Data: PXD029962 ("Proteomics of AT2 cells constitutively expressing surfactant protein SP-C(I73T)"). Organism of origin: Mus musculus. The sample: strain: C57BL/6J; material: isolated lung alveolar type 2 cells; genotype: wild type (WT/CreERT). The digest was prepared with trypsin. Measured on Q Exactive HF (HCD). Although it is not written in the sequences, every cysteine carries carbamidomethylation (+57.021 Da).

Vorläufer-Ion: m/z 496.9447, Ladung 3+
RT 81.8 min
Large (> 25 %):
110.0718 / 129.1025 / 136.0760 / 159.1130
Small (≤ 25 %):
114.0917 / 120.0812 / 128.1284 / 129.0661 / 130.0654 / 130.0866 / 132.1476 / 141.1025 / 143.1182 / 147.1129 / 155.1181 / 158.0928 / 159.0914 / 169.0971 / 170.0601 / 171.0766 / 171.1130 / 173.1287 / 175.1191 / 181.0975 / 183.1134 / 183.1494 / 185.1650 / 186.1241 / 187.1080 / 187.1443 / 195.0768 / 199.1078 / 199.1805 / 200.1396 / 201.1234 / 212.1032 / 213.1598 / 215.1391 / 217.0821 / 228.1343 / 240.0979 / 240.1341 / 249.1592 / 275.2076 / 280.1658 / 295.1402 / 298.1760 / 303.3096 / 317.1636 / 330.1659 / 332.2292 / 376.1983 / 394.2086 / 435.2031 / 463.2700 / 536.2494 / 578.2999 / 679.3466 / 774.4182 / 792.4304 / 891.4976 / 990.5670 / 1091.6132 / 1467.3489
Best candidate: SVNPTVVLTDMGKK
Probability: 99%
Mods: none
Theoretical neutral mass: 1487.8018 Da
Error: +7.0 ppm
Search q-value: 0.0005
From protein: Carbonyl reductase [NADPH] 2 (Cbr2, P08074)
Organism: Mus musculus
Specificity: one end was not made by the enzyme
Matched peaks:
| m/z | ion |
|---|---|
| 129.10 | y1-H2O |
| 130.09 | y1-NH3 |
| 147.11 | y1 |
| 159.11 | a2 |
| 169.10 | b2-H2O |
| 187.11 | b2 |
| 275.21 | y2 |
| 280.17 | int(PTV-H2O) |
| 298.18 | int(PTV) |
| 317.16 | int(MGK) |
| 330.17 | int(LTD) |
| 332.23 | y3 |
| 463.27 | y4 |
| 578.30 | y5 |
| 679.35 | y6 |
| 774.42 | y7-H2O |
| 792.43 | y7 |
| 891.50 | y8 |
| 990.57 | y9 |
| 1091.61 | y10 |